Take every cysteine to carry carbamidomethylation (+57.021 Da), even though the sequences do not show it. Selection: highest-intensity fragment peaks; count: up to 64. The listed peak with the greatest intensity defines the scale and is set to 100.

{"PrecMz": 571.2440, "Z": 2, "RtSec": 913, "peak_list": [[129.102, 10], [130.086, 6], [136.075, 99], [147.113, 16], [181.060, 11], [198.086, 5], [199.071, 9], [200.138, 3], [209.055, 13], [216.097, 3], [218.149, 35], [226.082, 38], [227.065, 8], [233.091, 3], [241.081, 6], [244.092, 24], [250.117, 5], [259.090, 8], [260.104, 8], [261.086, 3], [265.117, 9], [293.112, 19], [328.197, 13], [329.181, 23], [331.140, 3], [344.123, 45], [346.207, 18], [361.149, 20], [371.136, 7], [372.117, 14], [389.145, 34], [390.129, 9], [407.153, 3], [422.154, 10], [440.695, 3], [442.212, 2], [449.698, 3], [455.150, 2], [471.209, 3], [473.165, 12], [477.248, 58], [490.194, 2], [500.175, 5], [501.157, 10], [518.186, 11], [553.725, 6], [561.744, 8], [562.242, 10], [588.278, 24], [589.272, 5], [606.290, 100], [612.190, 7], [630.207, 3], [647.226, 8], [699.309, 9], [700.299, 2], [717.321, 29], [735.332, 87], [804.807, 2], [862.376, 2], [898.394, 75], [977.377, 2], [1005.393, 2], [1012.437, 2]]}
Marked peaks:
y1-H2O+ 129.102
y1-NH3+ 130.086
immonium Y 136.075
y1+ 147.113
y2-H2O+ 200.138
a2+ 216.097
y2+ 218.149
b2-H2O+ 226.082
b2-NH3+ 227.065
int EE-H2O 241.081
b2+ 244.092
int EE 259.090
int MQ 260.104
int YE-CO 265.117
int YE 293.112
y3-H2O+ 328.197
y3-NH3+ 329.181
int MQA 331.140
y3+ 346.207
b3-H2O+ 389.145
b3-NH3+ 390.129
b3+ 407.153
int YEE 422.154
y7-H2O++ 440.695
y7++ 449.698
y4+ 477.248
b4-H2O+ 518.186
prec-H2O++ 562.242
y5-H2O+ 588.278
y5+ 606.290
b5-H2O+ 647.226
y6-H2O+ 717.321
y6+ 735.332
y7+ 898.394
y8+ 1012.437
Assignment: Q[Deamidated]NYEEMQAK
Est. probability: 0.98
PTMs: deamidation on Q1
Calculated monoisotopic mass: 1140.4757 Da
Mass error: -2.0 ppm
Explained intensity: 79%
Protein: DNA-directed RNA polymerase II subunit GRINL1A (POLR2M, P0CAP2)
Protein positions: 318-326
Protein's organism: Homo sapiens
Observed mass: 1140.473 Da
Residues whose order the peaks leave open: none

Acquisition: The origin of the sample is Homo sapiens. Protease used: trypsin. The data were collected using HCD fragmentation.